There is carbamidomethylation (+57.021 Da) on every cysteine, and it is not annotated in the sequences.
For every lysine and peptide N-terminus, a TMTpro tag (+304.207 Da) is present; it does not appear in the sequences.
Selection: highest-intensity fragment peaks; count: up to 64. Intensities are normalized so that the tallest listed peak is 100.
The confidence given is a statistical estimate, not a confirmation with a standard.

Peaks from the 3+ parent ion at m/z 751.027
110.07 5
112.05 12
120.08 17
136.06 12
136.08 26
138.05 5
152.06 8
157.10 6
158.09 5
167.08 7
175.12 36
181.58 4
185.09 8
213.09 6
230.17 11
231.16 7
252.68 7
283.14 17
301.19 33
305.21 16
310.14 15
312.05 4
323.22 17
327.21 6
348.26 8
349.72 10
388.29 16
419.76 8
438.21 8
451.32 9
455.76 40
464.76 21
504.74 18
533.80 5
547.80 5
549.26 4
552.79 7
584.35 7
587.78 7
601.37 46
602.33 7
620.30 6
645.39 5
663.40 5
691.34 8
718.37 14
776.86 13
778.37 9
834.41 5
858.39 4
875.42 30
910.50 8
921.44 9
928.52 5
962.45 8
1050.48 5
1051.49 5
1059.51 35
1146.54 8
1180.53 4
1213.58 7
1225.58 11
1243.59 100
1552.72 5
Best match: RAS[Phospho]PPDPSPSPSAASASER (high, 99%)
Formula: C84[13C]7H149N26[15N]2O36P
Monoisotopic mass: 2250.0602 Da
Bond coverage: 12 of 18
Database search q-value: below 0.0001
Organism: Homo sapiens
Observed mass: 2250.059 Da
Stretches of unproven order: A2-S3, P4-D6, S15-E18
Labelled peaks: 175.12 y1 | 549.26 y5 | 620.30 y6 | 691.34 y7 | 778.37 y8 | 875.42 y9 | 438.21 y9++ | 962.45 y10 | 1059.51 y11 | 1146.54 y12 | 1243.59 y13 | 1552.72 y16 | 776.86 y16++ | 231.16 b1++ | 504.74 b6++ | 158.09 y1-NH3 | 858.39 y9-NH3 | 1225.58 y13-H2O | 601.37 b3-H3PO4 | 301.19 b3-H3PO4++ | 349.72 b4-H3PO4++ | 910.50 b6-H3PO4 | 455.76 b6-H3PO4++ | 547.80 b8-H3PO4++ | 587.78 b8-H2O++ | 718.37 precursor-H3PO4+++ | 157.10 int(PS-CO) | 167.08 int(PS-H2O) | 185.09 int(PS) | 213.09 int(PD) | 310.14 int(PPD) | 305.21 cleaved tag

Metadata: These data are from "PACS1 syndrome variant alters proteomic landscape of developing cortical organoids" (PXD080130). The material is from Homo sapiens. Recorded for this sample: material: cortical organoids. Protein cleavage by trypsin. Fragmentation by HCD; spectra measured on Orbitrap Fusion Lumos.